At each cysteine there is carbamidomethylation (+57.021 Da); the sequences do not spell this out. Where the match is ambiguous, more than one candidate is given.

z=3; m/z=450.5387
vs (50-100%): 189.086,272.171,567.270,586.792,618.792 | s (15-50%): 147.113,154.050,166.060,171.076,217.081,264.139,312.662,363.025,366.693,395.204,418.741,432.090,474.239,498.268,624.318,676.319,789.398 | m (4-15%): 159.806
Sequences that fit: {"SEGESAGPHPEPR": "99%"}
Error: -4.8 ppm
Observed mass: 1348.594 Da
Order not shown by the fragments: S1-E2, G3-E4, S5-A6, P8-H9, P10-E11, P12-R13
Matched peaks: a2 189.086; y11++ 567.270; y2 272.171; y4 498.268; y9++ 474.239; b2 217.081; y7++ 395.204; y7 789.398; y6++ 366.693

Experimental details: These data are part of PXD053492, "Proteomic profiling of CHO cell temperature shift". Source species: Cricetulus griseus. Recorded for this sample: strain: CHO-K1 (monoclonal antibody producing); material: cells; medium: SFM-II; treatment: temperature shift to 31 °C. Digested with trypsin. Tandem mass spectra were obtained on Orbitrap Eclipse by means of HCD fragmentation.